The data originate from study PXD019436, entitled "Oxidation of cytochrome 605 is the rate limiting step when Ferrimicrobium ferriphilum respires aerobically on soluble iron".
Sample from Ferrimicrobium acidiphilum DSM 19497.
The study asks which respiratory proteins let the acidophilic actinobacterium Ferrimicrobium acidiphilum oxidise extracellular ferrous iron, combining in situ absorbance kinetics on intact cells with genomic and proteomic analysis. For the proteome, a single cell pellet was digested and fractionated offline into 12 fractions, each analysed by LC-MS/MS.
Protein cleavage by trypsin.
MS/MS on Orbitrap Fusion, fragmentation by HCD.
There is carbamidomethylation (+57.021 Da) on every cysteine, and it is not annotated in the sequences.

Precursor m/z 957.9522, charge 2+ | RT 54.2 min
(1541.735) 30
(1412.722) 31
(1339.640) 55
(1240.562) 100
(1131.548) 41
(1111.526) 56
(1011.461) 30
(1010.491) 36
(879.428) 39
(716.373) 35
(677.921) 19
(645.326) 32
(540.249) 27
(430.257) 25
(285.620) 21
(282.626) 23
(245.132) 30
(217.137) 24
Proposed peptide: MIETTVETMYAAVDANR - high
Theoretical neutral mass: 1913.8863 Da | Backbone bonds with an ion: 9 of 16 | Neutral mass: 1913.890 Da | Stretches of unproven order: M1-I2, A12-R17
Labelled peaks: 217.137 = a2, 245.132 = b2, 645.326 = y6, 716.373 = y7, 879.428 = y8, 1010.491 = y9, 1111.526 = y10, 1240.562 = y11, 1339.640 = y12, 1541.735 = y14